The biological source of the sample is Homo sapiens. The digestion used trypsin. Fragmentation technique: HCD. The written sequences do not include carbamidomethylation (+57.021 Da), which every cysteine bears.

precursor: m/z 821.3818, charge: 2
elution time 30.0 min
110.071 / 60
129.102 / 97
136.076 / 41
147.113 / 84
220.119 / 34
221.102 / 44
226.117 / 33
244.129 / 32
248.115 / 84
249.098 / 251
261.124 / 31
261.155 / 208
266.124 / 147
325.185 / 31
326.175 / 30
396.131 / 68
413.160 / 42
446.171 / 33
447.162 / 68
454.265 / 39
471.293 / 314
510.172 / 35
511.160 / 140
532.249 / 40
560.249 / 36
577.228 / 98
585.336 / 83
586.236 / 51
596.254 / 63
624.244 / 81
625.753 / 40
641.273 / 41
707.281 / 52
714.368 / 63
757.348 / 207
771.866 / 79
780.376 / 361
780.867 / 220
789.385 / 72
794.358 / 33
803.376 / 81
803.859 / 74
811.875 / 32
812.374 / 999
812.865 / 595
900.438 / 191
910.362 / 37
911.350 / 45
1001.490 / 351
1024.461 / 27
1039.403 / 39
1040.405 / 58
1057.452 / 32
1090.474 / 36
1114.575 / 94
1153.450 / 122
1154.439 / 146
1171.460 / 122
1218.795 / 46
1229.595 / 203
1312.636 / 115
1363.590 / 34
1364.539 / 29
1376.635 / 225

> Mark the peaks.
* 147.113 = y1
* 261.155 = y2
* 471.293 = y4
* 585.336 = y5
* 714.368 = y6
* 900.438 = y8
* 1001.490 = y9
* 1114.575 = y10
* 1229.595 = y11
* 1376.635 = y12
* 757.348 = y13²⁺
* 266.124 = b2
* 413.160 = b3
* 641.273 = b5
* 1171.460 = b10
* 586.236 = b10²⁺
* 129.102 = y1-H2O
* 244.129 = y2-NH3
* 454.265 = y4-NH3
* 1312.636 = y12-CH4SO
* 248.115 = b2-H2O
* 249.098 = b2-NH3
* 396.131 = b3-NH3
* 510.172 = b4-H2O
* 511.160 = b4-NH3
* 624.244 = b5-NH3
* 910.362 = b8-H2O
* 911.350 = b8-NH3
* 1039.403 = b9-H2O
* 1040.405 = b9-NH3
* 1153.450 = b10-H2O
* 1154.439 = b10-NH3
* 577.228 = b10-H2O²⁺
* 625.753 = b11-H2O²⁺
* 1363.590 = b12-H2O
* 789.385 = prec-CH4SO²⁺
* 812.374 = prec-H2O²⁺
* 812.865 = prec-NH3²⁺
* 325.185 = internal NPL
* 110.071 = imm H

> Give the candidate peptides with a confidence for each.
QHM(ox)DITGEENPLNK
Chance of being right: 0.99

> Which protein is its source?
Aminopeptidase B (RNPEP, Q9H4A4), residues 381 to 394.

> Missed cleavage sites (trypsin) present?
Count: 0.

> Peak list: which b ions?
b2, b3, b5 and b10.